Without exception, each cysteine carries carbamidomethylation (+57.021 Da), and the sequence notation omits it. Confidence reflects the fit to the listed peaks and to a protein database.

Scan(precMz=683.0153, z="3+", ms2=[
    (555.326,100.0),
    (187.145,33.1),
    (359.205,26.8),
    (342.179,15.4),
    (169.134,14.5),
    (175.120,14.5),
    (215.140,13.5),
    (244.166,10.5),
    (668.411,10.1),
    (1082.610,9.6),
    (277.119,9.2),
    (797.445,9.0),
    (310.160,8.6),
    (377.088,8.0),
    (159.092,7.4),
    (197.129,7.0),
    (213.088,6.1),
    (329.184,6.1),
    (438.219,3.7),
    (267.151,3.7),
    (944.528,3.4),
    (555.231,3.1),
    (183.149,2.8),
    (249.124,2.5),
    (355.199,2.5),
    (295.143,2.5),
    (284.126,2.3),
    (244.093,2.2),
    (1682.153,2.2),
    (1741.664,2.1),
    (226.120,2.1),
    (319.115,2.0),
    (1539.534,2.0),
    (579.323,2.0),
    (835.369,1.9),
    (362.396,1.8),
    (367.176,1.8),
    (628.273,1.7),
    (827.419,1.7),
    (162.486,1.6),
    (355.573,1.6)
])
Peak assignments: 175.12 (y_1 +R) | 359.21 (y_3 +PS) | 555.33 (y_5 +PV) | 668.41 (y_6 +L) | 944.53 (y_8 +FE) | 215.14 (b_2 +TL) | 329.18 (b_3 +N) | 342.18 (y_3-17) | 197.13 (b_2-18) | 187.15 (a_2) | 244.09 (int NE) | 249.12 (int EF-28) | 267.15 (int FF-28) | 277.12 (int EF) | 295.14 (int FF) | 628.27 (int PTWNE) | 159.09 (imm W)
Possible peptides:
#1 TLNPTWNEFFELPVPSR, firm
Modifications: none
Mass error: +1.5 ppm
From protein: Tricalbin (SMACR_02980, A0A8S8ZX74)
Position in protein: 1119-1135
Measured neutral mass: 2046.024 Da

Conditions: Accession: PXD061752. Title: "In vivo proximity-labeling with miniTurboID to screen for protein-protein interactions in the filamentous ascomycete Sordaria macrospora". The specimen is from Sordaria macrospora. Mycelium grown 3 days in BMM, biotin pulse; lysis, Strep-Tactin affinity capture of biotinylated proteins, SDS-PAGE, in-gel trypsin digestion, C18 StageTips; nanoLC C18 on Q Exactive HF, data-dependent top10 HCD; MaxQuant LFQ. The sample: material: mycelium, biotin affinity-enriched proteins; medium: Biomalt maize medium. Protein digestion was performed with trypsin. Acquired on Q Exactive HF. Note that fragments of known charge are reported as if singly charged.